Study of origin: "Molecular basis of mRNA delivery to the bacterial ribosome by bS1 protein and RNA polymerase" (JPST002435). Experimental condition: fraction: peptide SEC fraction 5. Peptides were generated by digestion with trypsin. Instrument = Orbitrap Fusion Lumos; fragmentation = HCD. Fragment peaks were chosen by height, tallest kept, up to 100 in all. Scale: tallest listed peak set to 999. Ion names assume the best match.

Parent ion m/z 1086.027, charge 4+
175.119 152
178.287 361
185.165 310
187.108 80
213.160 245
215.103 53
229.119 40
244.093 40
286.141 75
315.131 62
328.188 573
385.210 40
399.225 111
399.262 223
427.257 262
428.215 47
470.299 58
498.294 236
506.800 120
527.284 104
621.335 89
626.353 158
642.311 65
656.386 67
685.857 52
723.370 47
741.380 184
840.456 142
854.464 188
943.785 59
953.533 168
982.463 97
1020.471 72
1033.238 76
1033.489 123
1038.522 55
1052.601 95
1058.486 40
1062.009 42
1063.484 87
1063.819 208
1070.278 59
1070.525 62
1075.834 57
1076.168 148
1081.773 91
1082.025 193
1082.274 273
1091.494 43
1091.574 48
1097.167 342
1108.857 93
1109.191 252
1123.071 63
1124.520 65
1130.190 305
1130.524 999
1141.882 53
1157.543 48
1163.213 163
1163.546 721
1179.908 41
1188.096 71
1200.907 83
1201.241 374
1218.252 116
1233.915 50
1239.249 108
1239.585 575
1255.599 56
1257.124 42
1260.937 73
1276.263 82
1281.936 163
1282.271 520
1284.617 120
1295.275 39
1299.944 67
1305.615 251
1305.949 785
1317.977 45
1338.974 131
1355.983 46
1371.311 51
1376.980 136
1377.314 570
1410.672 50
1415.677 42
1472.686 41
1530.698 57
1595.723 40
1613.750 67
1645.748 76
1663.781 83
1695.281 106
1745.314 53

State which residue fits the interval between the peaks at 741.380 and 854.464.
Between the peaks lies a gap of 113.084, matching leucine or isoleucine (L/I), for which the residue mass is 113.084.

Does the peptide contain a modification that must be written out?
Yep: carbamidomethylation on C15, oxidation on M22 and oxidation on M23.

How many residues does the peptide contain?
It contains 39 residues.

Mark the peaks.
| m/z | ion |
|---|---|
| 175.119 | y(1) |
| 656.386 | y(5) |
| 506.800 | y(8)^2+ |
| 621.335 | y(11)^2+ |
| 685.857 | y(12)^2+ |
| 840.456 | y(15)^2+ |
| 1123.071 | y(20)^2+ |
| 943.785 | y(25)^3+ |
| 1472.686 | y(26)^2+ |
| 1020.471 | y(27)^3+ |
| 1063.484 | y(28)^3+ |
| 1097.167 | y(29)^3+ |
| 1130.190 | y(30)^3+ |
| 1163.213 | y(31)^3+ |
| 1200.907 | y(32)^3+ |
| 1239.249 | y(33)^3+ |
| 1281.936 | y(34)^3+ |
| 1305.615 | y(35)^3+ |
| 1376.980 | y(37)^3+ |
| 213.160 | b(2) |
| 328.188 | b(3) |
| 427.257 | b(4) |
| 498.294 | b(5) |
| 626.353 | b(6) |
| 741.380 | b(7) |
| 854.464 | b(8) |
| 953.533 | b(9) |
| 1052.601 | b(10) |
| 723.370 | b(7)-H2O |
| 185.165 | a(2) |
| 399.262 | a(4) |
| 470.299 | a(5) |
| 1081.773 | precursor-NH3^4+ |
| 244.093 | EGG internal |
| 286.141 | DVA internal |
| 315.131 | AQD internal |
| 385.210 | VDVA internal |
| 399.225 | VIEG internal |
| 428.215 | AQDL internal |
| 1063.819 | y(28)^3+ M+1 |
| 1082.025 | precursor-NH3^4+ M+1 |
| 1082.274 | precursor-NH3^4+ M+2 |
| 1130.524 | y(30)^3+ M+1 |
| 1282.271 | y(34)^3+ M+1 |
| 1305.949 | y(35)^3+ M+1 |
| 1377.314 | y(37)^3+ M+1 |

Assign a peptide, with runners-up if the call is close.
LVDVAQDLVVTEDDC[Carbamidomethyl]GTHEGIM[Oxidation]M[Oxidation]TPVIEGGDVKEPLRDR
Probability correct: 99%